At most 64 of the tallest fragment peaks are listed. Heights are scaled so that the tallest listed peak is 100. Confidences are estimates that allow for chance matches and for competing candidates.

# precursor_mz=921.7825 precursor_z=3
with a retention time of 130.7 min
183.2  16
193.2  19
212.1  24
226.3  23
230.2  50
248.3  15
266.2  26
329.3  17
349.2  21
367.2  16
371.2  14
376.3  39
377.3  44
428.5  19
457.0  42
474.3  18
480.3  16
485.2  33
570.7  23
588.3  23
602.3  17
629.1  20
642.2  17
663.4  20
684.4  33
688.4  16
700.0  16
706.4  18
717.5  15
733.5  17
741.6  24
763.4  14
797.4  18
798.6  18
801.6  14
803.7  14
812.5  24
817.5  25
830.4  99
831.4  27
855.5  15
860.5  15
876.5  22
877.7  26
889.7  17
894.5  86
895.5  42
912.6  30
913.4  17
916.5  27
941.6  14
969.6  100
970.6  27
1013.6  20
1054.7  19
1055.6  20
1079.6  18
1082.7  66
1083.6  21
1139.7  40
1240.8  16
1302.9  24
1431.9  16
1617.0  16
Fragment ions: 969.6 [b9] | 894.5 [y9] | 1082.7 [b10] | 377.3 [b1] | 457.0 [b8(2+)] | 895.5 [y9+i] | 1139.7 [b11] | 684.4 [b4] | 912.6 [b8] | 970.6 [b9+i] | 741.6 [b5] | 1302.9 [b12] | 349.2 [a1] | 1083.6 [b10+i] | 1054.7 [a10] | 428.5 [b7(2+)] | 798.6 [b6] | 474.3 [b2] | 797.4 [y8] | 1431.9 [b13] | 1617.0 [b15] | 855.5 [b7] | 941.6 [a9]
Possible sequences:
  (+229.16)-FPPLGGGGGIGYEANPGVPPATM(+15.99)SGSM (0.90)
  (+229.16)-FPPLGGGGGIGYEANPGVPPATMSGSM(+15.99) (0.10)
Mods: a TMT 6/10/11-plex tag on the N-terminus and oxidation on M23; Chemical formula: C119[13C]4H188N29[15N]O38S2; Precursor mass error: +0.4 ppm; Cleavages seen: 15 of 26; Protein: Splicing factor, proline- and glutamine-rich (SFPQ, P23246); Protein's organism: Homo sapiens

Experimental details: The material is from Homo sapiens. The peptides come from proteins digested with trypsin. Acquired on Orbitrap Fusion with HCD. MS2 resolution: low (0.5 m/z tolerance).